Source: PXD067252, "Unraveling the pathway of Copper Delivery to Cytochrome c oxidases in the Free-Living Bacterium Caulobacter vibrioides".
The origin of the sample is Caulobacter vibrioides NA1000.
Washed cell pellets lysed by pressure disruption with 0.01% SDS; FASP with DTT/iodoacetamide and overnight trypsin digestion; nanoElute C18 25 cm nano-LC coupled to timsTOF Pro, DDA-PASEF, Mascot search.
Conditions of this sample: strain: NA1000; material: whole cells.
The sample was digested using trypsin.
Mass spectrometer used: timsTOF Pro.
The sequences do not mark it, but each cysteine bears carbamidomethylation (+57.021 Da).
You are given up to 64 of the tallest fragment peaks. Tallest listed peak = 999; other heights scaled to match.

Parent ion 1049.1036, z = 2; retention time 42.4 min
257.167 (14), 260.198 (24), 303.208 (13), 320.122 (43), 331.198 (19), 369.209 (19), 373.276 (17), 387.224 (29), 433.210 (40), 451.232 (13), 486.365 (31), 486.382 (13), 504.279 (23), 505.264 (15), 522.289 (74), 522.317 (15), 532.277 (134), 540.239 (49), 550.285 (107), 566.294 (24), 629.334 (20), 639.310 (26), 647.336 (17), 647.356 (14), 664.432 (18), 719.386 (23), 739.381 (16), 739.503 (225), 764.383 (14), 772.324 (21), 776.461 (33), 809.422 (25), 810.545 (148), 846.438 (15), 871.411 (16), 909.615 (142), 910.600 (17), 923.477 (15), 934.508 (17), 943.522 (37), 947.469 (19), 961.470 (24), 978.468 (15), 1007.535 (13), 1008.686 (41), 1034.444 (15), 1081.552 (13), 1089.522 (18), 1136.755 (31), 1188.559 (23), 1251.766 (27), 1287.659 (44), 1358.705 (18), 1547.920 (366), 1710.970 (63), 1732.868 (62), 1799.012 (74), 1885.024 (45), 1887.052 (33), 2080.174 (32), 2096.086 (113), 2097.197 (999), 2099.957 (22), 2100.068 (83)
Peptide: LVSSYPAQDQVVAPGVLILK
Chance of being right: 99%
Chemical formula: C97H161N23O28 | Precursor error: +2.1 ppm | Bonds covered: 13 of 19 | Source protein: SbsA Ig-like domain-containing protein (CCNA_01080, A0A0H3C5H9) | Location: 50-69 | Species: Caulobacter vibrioides | Neutral mass: 2096.193 Da | Order not shown by the fragments: L1-V2, A7-Q8, P14-V16, L19-K20
Marked peaks:
257.167 14 unknown
260.198 24 y2
303.208 13 unknown
320.122 43 unknown
331.198 19 unknown
369.209 19 b4-H2O
373.276 17 y3
387.224 29 b4
433.210 40 unknown
451.232 13 unknown
486.365 31 y4
486.382 13 unknown
504.279 23 unknown
505.264 15 unknown
522.289 74 a5
522.317 15 unknown
532.277 134 b5-H2O
540.239 49 int. PAQDQ
550.285 107 b5
566.294 24 unknown
629.334 20 b6-H2O
639.310 26 int. PAQDQV
647.336 17 b6
647.356 14 unknown
664.432 18 unknown
719.386 23 unknown
739.381 16 unknown
739.503 225 y7
764.383 14 unknown
772.324 21 unknown
776.461 33 unknown
809.422 25 unknown
810.545 148 y8
846.438 15 b8
871.411 16 unknown
909.615 142 y9
910.600 17 unknown
923.477 15 unknown
934.508 17 y18-NH3^2+
943.522 37 unknown
947.469 19 unknown
961.470 24 b9
978.468 15 unknown
1007.535 13 unknown
1008.686 41 y10
1034.444 15 unknown
1081.552 13 unknown
1089.522 18 b10
1136.755 31 y11
1188.559 23 unknown
1251.766 27 y12
1287.659 44 b12
1358.705 18 b13
1547.920 366 y15
1710.970 63 y16
1732.868 62 unknown
1799.012 74 unknown
1885.024 45 y18
1887.052 33 unknown
2080.174 32 unknown
2096.086 113 unknown
2097.197 999 precursor
2099.957 22 unknown
2100.068 83 unknown